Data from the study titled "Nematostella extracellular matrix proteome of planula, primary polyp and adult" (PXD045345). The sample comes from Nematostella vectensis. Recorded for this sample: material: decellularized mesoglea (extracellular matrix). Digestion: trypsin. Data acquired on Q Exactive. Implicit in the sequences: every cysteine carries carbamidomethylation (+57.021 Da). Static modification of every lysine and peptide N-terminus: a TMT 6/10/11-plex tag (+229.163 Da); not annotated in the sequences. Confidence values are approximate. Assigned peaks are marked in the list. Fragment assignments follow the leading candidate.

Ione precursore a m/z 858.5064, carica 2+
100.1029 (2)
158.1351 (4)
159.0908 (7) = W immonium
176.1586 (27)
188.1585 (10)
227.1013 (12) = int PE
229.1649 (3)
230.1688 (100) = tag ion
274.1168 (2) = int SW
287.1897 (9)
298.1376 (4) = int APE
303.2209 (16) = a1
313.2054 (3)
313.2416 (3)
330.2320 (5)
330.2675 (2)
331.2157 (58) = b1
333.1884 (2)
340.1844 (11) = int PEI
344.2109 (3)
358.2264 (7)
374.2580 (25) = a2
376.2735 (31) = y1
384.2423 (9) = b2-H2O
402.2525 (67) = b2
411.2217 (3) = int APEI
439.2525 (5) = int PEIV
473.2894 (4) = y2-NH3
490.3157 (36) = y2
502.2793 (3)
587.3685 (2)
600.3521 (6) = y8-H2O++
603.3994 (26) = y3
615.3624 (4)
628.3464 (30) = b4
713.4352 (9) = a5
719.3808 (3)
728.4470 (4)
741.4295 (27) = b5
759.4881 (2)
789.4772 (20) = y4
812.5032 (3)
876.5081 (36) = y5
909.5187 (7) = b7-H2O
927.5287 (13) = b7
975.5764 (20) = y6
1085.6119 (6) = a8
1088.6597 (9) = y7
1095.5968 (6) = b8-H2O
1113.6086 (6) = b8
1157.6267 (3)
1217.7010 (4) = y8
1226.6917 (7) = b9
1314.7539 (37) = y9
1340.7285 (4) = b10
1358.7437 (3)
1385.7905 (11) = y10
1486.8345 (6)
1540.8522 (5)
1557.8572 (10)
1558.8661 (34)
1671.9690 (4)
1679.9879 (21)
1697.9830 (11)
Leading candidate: TAPEIVSWLNK (high, 99%)
Precursor error: -2.4 ppm
Matched intensity: 77%
Protein's organism: Nematostella vectensis
Observed mass: 1714.998 Da